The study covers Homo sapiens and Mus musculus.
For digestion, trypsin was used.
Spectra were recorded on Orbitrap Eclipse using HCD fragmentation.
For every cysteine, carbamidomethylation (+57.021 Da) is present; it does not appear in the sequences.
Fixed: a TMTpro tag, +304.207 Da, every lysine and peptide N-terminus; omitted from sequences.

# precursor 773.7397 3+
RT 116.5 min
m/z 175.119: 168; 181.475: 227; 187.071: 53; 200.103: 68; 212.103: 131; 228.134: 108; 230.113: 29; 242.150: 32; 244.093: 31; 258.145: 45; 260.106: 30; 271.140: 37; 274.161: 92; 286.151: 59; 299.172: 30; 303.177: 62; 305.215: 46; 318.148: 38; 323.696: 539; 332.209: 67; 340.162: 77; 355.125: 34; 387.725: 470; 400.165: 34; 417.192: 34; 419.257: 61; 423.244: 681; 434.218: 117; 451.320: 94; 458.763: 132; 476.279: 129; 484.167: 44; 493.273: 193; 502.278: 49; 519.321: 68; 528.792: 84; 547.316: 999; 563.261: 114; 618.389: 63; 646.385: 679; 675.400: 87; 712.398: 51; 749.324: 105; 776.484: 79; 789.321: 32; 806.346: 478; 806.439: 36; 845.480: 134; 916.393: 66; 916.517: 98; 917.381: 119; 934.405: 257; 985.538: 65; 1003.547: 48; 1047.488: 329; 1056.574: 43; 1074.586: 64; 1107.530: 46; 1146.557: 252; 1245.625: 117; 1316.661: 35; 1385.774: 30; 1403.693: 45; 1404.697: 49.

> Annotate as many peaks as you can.
y1 at 175.119, y2 at 303.177, y3 at 434.218, y4 at 563.261, y6 at 749.324, y7 at 806.346, y8 at 934.405, y9 at 1047.488, y10 at 1146.557, y11 at 1245.625, y12 at 1316.661, y13 at 1403.693, b1 at 419.257, b2 at 476.279, b3 at 547.316, b4 at 646.385, b6 at 845.480, b7 at 916.517, b8 at 1003.547, b9 at 1074.586, y2-NH3 at 286.151, y3-NH3 at 417.192, y7-NH3 at 789.321, y8-H2O at 916.393, y8-NH3 at 917.381, b8-H2O at 985.538, b9-H2O at 1056.574, a3 at 519.321, a4 at 618.389, int. GE at 187.071, int. QA at 200.103, int. AAS-H2O at 212.103, int. VQ at 228.134, int. AAS at 230.113, int. LQ at 242.150, int. GGE at 244.093, int. SAV at 258.145, int. MQ at 260.106, int. QAA at 271.140, int. AVQ at 299.172, whole tag at 305.215, y13 13C at 1404.697

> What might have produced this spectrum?
NGAVQAASAVVLQGGEEMQR
How sure: 0.99

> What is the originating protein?
Xaa-Pro dipeptidase (Pepd, Q11136, Mus musculus), residues 37 to 56.

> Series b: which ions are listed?
b1, b2, b3, b4, b6, b7, b8 and b9.